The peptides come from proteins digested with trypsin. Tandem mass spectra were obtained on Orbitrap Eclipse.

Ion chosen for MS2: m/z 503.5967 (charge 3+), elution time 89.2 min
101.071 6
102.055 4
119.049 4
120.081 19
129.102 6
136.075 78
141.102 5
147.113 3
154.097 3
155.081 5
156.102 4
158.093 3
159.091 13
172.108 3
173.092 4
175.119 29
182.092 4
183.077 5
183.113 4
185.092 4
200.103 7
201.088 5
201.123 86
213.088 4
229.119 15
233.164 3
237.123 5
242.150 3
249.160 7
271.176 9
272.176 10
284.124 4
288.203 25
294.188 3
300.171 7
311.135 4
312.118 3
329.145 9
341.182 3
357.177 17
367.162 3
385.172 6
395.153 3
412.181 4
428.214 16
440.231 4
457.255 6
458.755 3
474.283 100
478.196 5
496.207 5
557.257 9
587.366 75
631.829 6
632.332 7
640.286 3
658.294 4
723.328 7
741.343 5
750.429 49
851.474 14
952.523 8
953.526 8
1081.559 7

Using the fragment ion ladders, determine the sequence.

Precursor m/z 503.5967, charge 3+, neutral mass 1507.768 Da.

From the C-terminus, the y series, with water plus one proton (19.018) as its origin:
y1 175.119: +156.101 = R
y2 288.203: +113.084 = L/I
y3 474.283: +186.080 = W
y4 587.366: +113.083 = L/I
y5 750.429: +163.063 = Y
y6 851.474: +101.045 = T
y7 952.523: +101.049 = T
y8 1081.559: +129.036 = E
From the last y ion to the intact peptide (MH+): 427.22 = residues left unassigned

b series, reading in from the N-terminus, initial value a proton (1.007):
b2 229.119: +228.112 = possibly D + L/I, or E + V, or M + P (order not shown)
b3 357.177: +128.058 = Q
b4 428.214: +71.037 = A
b5 557.257: +129.043 = E

Partial sequence: [228.112 Da]QAETTYLWLR. L = Leu or Ile.

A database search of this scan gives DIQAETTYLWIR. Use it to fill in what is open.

228.112 = DI (calculated 228.111)
Total: 1507.767 Da calculated, 1507.768 Da from the precursor.

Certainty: confident, 99%
Annotated peaks:
| m/z | ion |
|---|---|
| 175.119 | y1 |
| 288.203 | y2 |
| 474.283 | y3 |
| 587.366 | y4 |
| 294.188 | y4++ |
| 750.429 | y5 |
| 851.474 | y6 |
| 952.523 | y7 |
| 1081.559 | y8 |
| 229.119 | b2 |
| 357.177 | b3 |
| 428.214 | b4 |
| 557.257 | b5 |
| 158.093 | y1-NH3 |
| 271.176 | y2-NH3 |
| 457.255 | y3-NH3 |
| 631.829 | y10-H2O++ |
| 741.343 | b7-H2O |
| 201.123 | a2 |
| 172.108 | QA-CO internal |
| 173.092 | AE-CO internal |
| 183.077 | AE-H2O internal |
| 200.103 | QA internal |
| 201.088 | AE internal |
| 242.150 | IQ internal |
| 272.176 | LW-CO internal |
| 300.171 | LW internal |
| 311.135 | QAE-H2O internal |
| 329.145 | QAE internal |
| 101.071 | immonium Q |
| 102.055 | immonium E |
| 136.075 | immonium Y |
| 159.091 | immonium W |
| 632.332 | y10-H2O++ 13C |
| 953.526 | y7 13C |